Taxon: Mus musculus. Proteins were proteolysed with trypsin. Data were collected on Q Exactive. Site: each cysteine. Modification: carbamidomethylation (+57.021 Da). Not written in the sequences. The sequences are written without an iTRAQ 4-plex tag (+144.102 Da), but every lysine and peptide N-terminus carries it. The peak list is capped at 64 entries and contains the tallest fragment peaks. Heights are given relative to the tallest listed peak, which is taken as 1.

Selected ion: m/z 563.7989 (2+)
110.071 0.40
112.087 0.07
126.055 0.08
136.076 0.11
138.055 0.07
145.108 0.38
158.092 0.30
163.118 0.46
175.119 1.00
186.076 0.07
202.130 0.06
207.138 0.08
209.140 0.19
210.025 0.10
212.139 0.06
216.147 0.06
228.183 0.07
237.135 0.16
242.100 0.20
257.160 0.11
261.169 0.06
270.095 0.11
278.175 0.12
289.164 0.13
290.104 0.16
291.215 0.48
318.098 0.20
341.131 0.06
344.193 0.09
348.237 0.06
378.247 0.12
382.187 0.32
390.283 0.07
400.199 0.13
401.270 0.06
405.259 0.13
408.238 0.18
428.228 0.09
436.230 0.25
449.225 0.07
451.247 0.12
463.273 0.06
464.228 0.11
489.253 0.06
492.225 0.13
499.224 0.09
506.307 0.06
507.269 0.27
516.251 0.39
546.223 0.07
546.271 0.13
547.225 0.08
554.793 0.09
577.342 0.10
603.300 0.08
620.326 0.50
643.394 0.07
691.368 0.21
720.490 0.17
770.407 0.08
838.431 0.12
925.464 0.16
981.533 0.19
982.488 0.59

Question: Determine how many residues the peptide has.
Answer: 10 residues long.

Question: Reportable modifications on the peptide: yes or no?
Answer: None to report.

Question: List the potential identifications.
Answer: GSFAPGHGPR
Reliability: 99%
Runners-up: -

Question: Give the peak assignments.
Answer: 175.12 [y1], 620.33 [y6], 110.07 [imm. H], 145.11 [intact tag], 158.09 [y1-NH3], 507.27 [b4], 436.23 [b3], 691.37 [y7], 408.24 [a3], 925.46 [y9], 289.16 [b2], 838.43 [y8], 554.79 [precursor-H2O^2], 603.30 [y6-NH3], 112.09 [imm. R-NH3], 449.23 [y4-NH3], 489.25 [b4-H2O], 261.17 [a2], 202.13 [b1]

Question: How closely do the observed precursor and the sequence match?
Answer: m/z (calc) = 563.7973; error = +2.8 ppm.

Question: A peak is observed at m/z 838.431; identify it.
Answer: It is y8 at m/z 838.431: the last 8 residues (FAPGHGPR), charge 1+.

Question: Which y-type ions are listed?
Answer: y1, y6, y7, y8 and y9.